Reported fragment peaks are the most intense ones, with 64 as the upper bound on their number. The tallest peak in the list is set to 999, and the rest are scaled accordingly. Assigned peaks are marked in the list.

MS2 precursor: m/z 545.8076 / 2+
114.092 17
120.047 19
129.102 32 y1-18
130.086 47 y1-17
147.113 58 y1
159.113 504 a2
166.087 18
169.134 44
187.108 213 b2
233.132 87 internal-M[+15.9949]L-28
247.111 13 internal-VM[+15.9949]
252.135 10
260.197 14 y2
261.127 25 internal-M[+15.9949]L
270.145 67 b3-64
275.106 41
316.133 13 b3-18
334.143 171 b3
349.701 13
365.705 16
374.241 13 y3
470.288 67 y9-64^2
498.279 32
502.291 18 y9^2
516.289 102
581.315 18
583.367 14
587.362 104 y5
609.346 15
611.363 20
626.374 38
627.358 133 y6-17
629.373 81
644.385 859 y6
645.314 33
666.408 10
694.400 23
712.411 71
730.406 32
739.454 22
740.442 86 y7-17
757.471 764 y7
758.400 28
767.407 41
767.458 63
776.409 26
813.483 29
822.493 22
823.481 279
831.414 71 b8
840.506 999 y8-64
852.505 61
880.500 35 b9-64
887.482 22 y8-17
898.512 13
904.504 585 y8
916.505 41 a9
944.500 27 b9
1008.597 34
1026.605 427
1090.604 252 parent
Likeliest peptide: SVM[+15.9949]LGGRNIK (0.99)
Chemical formula: C45H83N15O14S; Calculated monoisotopic mass: 1089.5965 Da; Share of listed intensity explained: 76%; Backbone bonds with an ion: 8 of 9; Taxon: Homo sapiens; Neutral mass: 1089.601 Da

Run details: Sample: Homo sapiens. Measurement was carried out with no protease digestion. Measured on Orbitrap Fusion.